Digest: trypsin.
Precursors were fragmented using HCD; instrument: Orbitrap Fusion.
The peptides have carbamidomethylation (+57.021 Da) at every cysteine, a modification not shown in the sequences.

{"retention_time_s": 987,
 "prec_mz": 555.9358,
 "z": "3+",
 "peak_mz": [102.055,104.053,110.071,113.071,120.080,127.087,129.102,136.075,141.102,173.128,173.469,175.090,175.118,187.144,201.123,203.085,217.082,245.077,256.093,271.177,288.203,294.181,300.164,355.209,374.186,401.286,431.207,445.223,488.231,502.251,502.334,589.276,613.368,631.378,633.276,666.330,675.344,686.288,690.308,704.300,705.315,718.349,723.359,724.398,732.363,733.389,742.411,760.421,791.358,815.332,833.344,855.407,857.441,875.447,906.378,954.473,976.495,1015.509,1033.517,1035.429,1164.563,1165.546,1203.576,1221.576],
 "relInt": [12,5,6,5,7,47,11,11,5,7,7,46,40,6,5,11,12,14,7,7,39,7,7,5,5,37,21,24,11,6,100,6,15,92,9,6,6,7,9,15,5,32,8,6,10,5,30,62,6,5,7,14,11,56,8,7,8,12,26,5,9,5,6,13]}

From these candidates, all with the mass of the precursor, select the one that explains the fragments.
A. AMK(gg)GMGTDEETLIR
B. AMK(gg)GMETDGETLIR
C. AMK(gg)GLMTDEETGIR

A.

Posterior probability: 99%
Ions assigned:
y1 175.12
y2 288.20
y3 401.29
y4 502.33
y5 631.38
y6 760.42
y7 875.45
y8 976.50
y9 1033.52
y10 1164.56
y11 1221.58
y12²⁺ 732.36
b2 203.09
b3 445.22
b4 502.25
b5 633.28
b6 690.31
b7 791.36
b8 906.38
b9 1035.43
y2-NH3 271.18
y5-H2O 613.37
y6-H2O 742.41
y7-H2O 857.44
y9-H2O 1015.51
y11-H2O 1203.58
y12-H2O²⁺ 723.36
a2 175.09
int. TD 217.08
int. DE 245.08
int. MK(gg) 374.19
int. MK(gg)G 431.21
int. K(gg)GMG 488.23
imm(E) 102.06
imm(M) 104.05